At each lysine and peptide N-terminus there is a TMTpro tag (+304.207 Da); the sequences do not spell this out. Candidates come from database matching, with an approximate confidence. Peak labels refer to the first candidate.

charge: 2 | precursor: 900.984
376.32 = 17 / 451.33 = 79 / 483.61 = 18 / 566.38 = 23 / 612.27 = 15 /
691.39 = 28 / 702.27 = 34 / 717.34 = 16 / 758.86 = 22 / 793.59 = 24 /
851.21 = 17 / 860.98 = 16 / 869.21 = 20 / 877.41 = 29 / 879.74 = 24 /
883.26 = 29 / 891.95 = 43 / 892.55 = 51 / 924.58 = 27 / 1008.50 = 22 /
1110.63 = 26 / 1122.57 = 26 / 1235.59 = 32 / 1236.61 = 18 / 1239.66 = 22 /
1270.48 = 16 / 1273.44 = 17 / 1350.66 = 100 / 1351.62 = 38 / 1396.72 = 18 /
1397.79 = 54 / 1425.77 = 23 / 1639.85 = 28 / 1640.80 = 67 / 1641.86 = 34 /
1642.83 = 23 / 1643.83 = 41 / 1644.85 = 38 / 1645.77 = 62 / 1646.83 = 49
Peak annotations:
- y(1) +K, 451.33
- y(2) +D, 566.38
- y(4) +NL, 793.59
- y(5) +M, 924.58
- y(7) +SV, 1110.63
- y(8) +E, 1239.66
- y(10) +GE, 1425.77
- b(1) +A, 376.32
- b(4) +GEE, 691.39
- b(6) +SV, 877.41
- b(7) +M, 1008.50
- b(8) +N, 1122.57
- b(9) +L, 1235.59
- b(10) +D, 1350.66
- prec-18^2, 891.95
- b(9) isotope, 1236.61
- b(10) isotope, 1351.62
ID: AGEESVMNLDK
Reliability: 99%
Elemental formula: C64[13C]14H131N15[15N]4O26S
Share of listed intensity explained: 45%
Bonds covered: 8 of 10
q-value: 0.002
Source protein: Succinate dehydrogenase [ubiquinone] flavoprotein subunit, mitochondrial (SDHA, P31040)
Protein positions: 488-498
Precursor neutral mass: 1799.953 Da

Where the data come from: Sample species: Homo sapiens. Experimental condition: strain: HEK293T; material: cultured cells; extract: AHA-labelled newly synthesized proteins, streptavidin enrichment. The sample was digested using trypsin. The peptide ions were fragmented by CID; the mass spectrometer was Orbitrap Fusion Lumos. Fragment masses are of low resolution, good to about 0.5 m/z.